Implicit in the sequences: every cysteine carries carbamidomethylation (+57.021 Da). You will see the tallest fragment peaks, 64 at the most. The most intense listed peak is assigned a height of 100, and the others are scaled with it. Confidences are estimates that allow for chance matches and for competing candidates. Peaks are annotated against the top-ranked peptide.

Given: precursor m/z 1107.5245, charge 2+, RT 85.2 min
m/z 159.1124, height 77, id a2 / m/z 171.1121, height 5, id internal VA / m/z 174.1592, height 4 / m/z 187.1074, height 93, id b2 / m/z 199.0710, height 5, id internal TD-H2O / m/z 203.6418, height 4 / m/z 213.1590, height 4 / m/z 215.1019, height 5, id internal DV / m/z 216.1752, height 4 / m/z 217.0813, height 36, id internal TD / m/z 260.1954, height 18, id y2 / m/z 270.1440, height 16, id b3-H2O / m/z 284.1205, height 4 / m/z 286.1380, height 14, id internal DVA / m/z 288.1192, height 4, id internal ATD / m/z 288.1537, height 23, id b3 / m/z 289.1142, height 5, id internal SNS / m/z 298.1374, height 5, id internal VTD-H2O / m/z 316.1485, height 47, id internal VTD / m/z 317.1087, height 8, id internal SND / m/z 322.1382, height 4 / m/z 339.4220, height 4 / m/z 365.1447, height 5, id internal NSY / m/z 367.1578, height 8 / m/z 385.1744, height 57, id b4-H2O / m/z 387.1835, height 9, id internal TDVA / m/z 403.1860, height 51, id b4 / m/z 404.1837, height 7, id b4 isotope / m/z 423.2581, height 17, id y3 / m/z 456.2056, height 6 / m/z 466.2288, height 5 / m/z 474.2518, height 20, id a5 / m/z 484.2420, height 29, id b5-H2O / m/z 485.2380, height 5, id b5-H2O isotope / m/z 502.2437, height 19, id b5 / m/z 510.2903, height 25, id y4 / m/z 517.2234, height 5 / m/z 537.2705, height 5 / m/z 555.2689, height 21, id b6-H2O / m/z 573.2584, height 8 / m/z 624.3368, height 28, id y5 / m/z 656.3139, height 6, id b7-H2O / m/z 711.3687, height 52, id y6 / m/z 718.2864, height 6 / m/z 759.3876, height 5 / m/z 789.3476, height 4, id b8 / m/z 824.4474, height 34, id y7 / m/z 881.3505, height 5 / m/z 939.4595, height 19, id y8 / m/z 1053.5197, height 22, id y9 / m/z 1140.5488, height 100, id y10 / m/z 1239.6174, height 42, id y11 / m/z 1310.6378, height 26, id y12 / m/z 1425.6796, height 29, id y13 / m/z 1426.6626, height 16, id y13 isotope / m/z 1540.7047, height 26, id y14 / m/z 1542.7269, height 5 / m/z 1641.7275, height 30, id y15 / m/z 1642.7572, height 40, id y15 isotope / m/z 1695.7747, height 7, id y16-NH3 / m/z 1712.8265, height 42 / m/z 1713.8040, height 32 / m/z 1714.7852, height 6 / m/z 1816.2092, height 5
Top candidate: SVTDVATDDAVSNDLSNSYLK
Probability correct: 0.99
Modified residues: none | Calculated monoisotopic mass: 2213.0336 Da | Mass error: +0.4 ppm | Matched intensity: 87% | Bonds covered: 18 of 20 | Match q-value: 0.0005 | Precursor neutral mass: 2213.034 Da

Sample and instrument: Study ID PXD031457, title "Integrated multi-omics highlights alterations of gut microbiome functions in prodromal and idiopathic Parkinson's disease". Sample conditions: organism: human gut metagenome; material: feces. Digestion: trypsin. Instrument: Q Exactive HF.